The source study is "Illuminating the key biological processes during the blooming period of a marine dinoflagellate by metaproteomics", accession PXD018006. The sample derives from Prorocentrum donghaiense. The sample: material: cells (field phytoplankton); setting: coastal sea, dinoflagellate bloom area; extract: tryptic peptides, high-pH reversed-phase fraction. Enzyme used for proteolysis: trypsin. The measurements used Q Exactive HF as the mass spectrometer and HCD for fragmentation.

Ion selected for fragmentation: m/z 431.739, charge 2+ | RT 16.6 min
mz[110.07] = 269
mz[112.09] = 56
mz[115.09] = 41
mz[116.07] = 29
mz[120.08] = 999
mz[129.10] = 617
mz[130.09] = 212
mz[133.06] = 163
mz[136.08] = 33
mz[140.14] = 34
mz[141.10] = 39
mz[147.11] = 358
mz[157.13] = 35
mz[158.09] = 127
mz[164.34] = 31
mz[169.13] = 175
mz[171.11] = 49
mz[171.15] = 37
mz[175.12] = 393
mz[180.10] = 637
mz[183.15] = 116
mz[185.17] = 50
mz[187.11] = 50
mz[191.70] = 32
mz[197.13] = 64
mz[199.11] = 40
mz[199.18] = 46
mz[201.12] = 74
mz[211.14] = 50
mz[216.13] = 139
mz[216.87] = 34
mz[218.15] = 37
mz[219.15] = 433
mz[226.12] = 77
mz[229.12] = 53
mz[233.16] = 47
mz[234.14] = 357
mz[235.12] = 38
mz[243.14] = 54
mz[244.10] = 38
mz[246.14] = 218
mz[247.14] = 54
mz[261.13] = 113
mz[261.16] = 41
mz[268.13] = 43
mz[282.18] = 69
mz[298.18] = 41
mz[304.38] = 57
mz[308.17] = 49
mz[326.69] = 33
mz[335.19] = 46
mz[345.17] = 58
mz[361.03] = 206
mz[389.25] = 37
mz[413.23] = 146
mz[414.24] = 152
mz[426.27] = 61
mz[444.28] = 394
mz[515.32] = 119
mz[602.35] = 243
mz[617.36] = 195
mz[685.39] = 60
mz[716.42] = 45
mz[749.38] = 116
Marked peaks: [(147.11, "y1 +K"), (234.14, "y2 +S"), (444.28, "y4 +PL"), (515.32, "y5 +A"), (602.35, "y6 +S"), (749.38, "y7 +M[Oxidation]"), (261.13, "b2 +LM[Oxidation]"), (129.10, "y1-H2O"), (130.09, "y1-NH3"), (216.13, "y2-H2O"), (426.27, "y4-H2O"), (685.39, "y7-CH4SO"), (197.13, "b2-CH4SO"), (282.18, "int(APL)"), (298.18, "int(PLS)")]
Candidate: LM[Oxidation]SAPLSK
How sure: 95%
Elemental formula: C37H67N9O12S | Share of listed intensity explained: 34% | Precursor neutral mass: 861.463 Da | Stretches of unproven order: P5-L6